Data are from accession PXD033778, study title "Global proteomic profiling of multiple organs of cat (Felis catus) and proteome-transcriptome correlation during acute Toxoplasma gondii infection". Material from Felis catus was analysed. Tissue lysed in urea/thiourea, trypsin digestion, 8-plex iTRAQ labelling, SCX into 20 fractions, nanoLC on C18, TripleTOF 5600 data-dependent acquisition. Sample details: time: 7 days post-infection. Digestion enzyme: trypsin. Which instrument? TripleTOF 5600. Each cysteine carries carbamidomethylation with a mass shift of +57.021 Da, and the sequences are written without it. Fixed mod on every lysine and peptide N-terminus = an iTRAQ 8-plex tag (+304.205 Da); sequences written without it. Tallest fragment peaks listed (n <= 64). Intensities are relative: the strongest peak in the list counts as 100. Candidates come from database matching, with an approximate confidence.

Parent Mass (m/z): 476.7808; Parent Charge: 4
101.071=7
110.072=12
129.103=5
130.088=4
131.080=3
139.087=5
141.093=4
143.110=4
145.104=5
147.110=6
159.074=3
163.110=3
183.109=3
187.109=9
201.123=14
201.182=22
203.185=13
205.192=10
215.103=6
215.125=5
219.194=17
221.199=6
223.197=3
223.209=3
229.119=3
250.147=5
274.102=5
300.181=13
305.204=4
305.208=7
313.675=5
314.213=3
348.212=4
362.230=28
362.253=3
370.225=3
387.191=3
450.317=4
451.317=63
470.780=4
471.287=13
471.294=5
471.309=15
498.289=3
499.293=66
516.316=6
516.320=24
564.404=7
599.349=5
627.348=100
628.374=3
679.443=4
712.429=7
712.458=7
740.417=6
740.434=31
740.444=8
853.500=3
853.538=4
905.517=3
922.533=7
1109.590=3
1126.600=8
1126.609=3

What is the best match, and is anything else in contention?
GHQLLSADVDIK
Conf.: 0.99

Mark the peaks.
101.071: Imm-Q | 110.072: Imm-H | 131.080: int. SA-28 | 159.074: int. SA | 187.109: int. DV-28 | 201.123: int. LS | 215.103: int. DV | 229.119: int. DI | 250.147: b2(2+) | 274.102: int. SAD | 362.230: b1 | 451.317: y1 | 470.780: b6(2+) | 471.294: a2 | 499.293: b2 | 564.404: y2 | 599.349: a3 | 627.348: b3 | 679.443: y3 | 740.434: b4 | 922.533: b6-18 | 1109.590: b8-17 | 1126.609: b8

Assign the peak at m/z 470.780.
Ion: b6(2+). m/z: 470.780. Corresponds to the first 6 residues (GHQLLS), charge 2+.

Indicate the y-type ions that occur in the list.
y1, y2 and y3.